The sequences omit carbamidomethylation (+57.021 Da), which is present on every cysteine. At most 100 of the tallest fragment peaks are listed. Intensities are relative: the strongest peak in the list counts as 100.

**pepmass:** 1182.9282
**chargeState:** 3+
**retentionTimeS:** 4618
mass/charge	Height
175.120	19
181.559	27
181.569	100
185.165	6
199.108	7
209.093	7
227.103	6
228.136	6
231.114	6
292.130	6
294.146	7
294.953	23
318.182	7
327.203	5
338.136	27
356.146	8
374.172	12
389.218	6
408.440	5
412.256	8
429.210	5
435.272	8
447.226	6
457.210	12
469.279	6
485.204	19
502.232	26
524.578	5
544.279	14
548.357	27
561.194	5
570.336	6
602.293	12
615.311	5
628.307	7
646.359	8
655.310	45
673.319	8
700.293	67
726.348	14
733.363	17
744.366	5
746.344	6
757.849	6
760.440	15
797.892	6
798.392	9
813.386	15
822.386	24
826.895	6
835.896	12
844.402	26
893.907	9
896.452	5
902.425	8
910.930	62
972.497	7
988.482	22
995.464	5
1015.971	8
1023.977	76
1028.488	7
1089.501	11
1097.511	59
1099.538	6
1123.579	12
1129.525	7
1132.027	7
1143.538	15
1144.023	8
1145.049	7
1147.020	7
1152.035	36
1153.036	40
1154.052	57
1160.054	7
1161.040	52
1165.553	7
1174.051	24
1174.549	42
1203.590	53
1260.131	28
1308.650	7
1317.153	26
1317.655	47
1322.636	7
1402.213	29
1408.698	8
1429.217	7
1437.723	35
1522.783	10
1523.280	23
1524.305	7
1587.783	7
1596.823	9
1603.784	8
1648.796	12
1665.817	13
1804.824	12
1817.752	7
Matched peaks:
175.120 y1
199.108 a2
209.093 b2-H2O
227.103 b2
228.136 internal NI
294.146 y5-H2O^2
318.182 internal FK[Acetyl]
327.203 internal NIV
338.136 b3-H2O
356.146 b3
374.172 internal PEF
389.218 internal FK[Acetyl]A
412.256 internal K[Acetyl]AK[Acetyl]
429.210 internal EFK[Acetyl]-H2O
447.226 internal EFK[Acetyl]
469.279 internal AK[Acetyl]NI
485.204 b4-H2O
544.279 internal PEFK[Acetyl]
615.311 internal PEFK[Acetyl]A
655.310 b5-H2O
673.319 b5
726.348 b6-H2O
733.363 y13^2
744.366 b6
746.344 y7-NH3
797.892 y14^2
798.392 y14^2 isotope
896.452 b7-H2O
902.425 y16-NH3^2
910.930 y16^2
988.482 y9
1023.977 y18^2
1097.511 y19^2
1123.579 b9-H2O
1145.049 y20-H2O^2
1154.052 y20^2
1203.590 y21^2
1260.131 y22^2
1308.650 y23-NH3^2
1317.153 y23^2
1317.655 y23^2 isotope
1402.213 y24^2
1429.217 y25-NH3^2
1437.723 y25^2
1522.783 y26^2
1523.280 y26^2 isotope
1587.783 y27-NH3^2
Best hit: EPEFK[Acetyl]AK[Acetyl]NIVLFPEPEESFSRPQSAQSQSR (prob. 90%)
Mods: acetylation on K5 and acetylation on K7
Calculated mass: 3545.7427 Da
Error: +5.7 ppm
Explained intensity: 51%
Bonds covered: 16 of 29
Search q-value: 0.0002
Protein match: cAMP-dependent protein kinase regulatory subunit (BCY1, P07278)
Location: 51-80
Taxon: Saccharomyces cerevisiae
Measured neutral mass: 3545.763 Da

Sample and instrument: Species of origin: Saccharomyces cerevisiae. Experimental condition: material: cells; medium: medium lacking leucine and uracil. The digest was prepared with trypsin. The spectra come from Orbitrap Eclipse, and fragmentation was by HCD.